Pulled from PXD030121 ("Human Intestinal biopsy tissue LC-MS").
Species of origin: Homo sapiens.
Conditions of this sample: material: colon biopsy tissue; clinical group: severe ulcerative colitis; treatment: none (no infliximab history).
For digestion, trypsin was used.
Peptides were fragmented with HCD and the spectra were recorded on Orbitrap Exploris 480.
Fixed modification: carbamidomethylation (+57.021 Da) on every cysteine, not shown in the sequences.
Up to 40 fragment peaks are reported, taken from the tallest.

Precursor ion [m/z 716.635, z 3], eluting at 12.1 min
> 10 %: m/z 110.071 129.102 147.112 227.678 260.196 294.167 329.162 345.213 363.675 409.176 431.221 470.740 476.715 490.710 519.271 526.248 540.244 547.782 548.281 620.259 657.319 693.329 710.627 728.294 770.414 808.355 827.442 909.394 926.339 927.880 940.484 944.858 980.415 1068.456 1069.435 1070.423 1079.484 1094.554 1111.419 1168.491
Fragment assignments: {"y1+ +K": 147.112, "y2+ +L": 260.196, "y6+": 693.329, "y7+ +D": 808.355, "y8+ +T": 909.394, "y9+ +C": 1069.435, "y10+ +V": 1168.491, "y15++": 927.880, "b2+ +HR": 294.167, "b3+ +H": 431.221, "b5+ +PE": 657.319, "b5++": 329.162, "b6++ +C": 409.176, "b7+ +Y": 980.415, "b7++": 490.710, "b8+ +V": 1079.484, "b8++": 540.244, "b9++ +C": 620.259, "b11++ +TD": 728.294, "b15++": 944.858, "y1-H2O+": 129.102, "parent-H2O+++": 710.627, "immonium H": 110.071}
Sequence: HRHPECYVCTDCGTN[Deamidated]LK
Confidence: 0.98
PTMs: deamidation on N15; Molecular formula: C87H134N28O30S3; Share of listed intensity explained: 61%; Backbone bonds with an ion: 11 of 16; Observed mass: 2146.883 Da; Residues the ladder does not order: H1-R2, P4-E5, C12-N15